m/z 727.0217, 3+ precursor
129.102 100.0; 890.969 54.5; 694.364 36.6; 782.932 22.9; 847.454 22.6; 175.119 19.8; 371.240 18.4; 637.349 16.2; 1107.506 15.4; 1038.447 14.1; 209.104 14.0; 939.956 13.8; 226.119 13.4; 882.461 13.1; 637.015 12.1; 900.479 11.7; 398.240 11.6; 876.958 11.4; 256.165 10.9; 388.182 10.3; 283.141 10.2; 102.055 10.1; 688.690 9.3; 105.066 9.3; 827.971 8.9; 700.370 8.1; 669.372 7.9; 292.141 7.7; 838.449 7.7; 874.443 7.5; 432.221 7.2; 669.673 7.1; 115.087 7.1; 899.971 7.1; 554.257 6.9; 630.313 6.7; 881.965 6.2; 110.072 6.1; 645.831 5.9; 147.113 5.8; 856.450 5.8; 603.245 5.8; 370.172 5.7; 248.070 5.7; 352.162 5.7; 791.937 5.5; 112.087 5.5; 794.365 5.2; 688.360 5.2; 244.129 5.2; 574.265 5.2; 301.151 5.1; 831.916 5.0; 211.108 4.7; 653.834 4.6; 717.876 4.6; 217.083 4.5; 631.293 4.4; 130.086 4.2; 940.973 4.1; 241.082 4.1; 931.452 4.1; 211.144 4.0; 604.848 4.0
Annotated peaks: 175.119 (y1 +R), 371.240 (y3 +PV), 653.834 (y10++), 831.916 (y13++ +LNE), 939.956 (y15++ +SE), 669.673 (y16+++ +K), 301.151 (b3 +GDK), 388.182 (b4 +S), 630.313 (b6 +EL), 604.848 (y10-H3PO4++), 669.372 (y11-H3PO4++), 782.932 (y13-H3PO4++), 847.454 (y14-H3PO4++), 890.969 (y15-H3PO4++), 931.452 (y15-NH3++), 283.141 (b3-H2O), 370.172 (b4-H2O), 102.055 (Imm-E), 112.087 (Imm-R-NH3)
Likeliest peptide: GDKSELNEIKENQRS[+79.9663]PVR
Confidence in the match: near certain
Formula: C86H148N29O35P
Calculated monoisotopic mass: 2178.0430 Da
Precursor error: +0.1 ppm
Backbone bonds with an ion: 8 of 17
Organism: Homo sapiens
Precursor neutral mass: 2178.043 Da
Order not fixed by the main ion series: G1-D2, N7-E8, I9-S15, P16-V17

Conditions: Sample source (organism): Homo sapiens. The instrument in this experiment was Q Exactive HF.